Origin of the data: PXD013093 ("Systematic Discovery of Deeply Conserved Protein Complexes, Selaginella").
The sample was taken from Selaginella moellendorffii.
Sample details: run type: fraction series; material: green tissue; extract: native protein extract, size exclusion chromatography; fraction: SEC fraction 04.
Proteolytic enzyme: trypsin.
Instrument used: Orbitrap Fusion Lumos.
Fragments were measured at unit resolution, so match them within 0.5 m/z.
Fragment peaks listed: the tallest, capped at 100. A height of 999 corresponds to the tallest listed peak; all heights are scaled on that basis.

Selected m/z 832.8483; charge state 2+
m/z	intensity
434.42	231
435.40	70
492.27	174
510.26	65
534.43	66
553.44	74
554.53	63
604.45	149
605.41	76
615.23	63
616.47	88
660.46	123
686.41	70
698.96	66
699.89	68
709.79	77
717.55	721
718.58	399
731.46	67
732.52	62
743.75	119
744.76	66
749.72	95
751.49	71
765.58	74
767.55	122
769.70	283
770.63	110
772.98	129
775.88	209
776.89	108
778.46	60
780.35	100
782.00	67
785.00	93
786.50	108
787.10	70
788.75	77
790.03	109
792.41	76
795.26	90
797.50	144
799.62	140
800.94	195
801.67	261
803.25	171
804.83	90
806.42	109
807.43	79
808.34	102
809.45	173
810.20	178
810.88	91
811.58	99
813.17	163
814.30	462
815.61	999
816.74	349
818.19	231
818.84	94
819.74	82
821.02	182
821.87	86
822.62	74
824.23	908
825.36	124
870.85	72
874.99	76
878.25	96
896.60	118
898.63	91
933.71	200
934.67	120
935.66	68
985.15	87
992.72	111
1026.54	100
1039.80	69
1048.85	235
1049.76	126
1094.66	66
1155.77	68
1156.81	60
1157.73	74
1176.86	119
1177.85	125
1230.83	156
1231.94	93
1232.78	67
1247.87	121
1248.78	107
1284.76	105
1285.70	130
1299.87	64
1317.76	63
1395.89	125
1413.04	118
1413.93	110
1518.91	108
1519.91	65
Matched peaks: 553.44 is y5; 1026.54 is y9; 510.26 is b4; 878.25 is b7-H2O; 492.27 is b4-H2O or b8 2+; 824.23 is prec-H2O 2+
Rank 1: DHQEEQESEGFMAK
Probability: 99%
Next best: n/a
Mods: none; Calculated mass: 1663.6784 Da; Mass error: +2.2 ppm; Intensity explained: 10%; Cleavages seen: 3 of 13; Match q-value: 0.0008; Observed mass: 1663.682 Da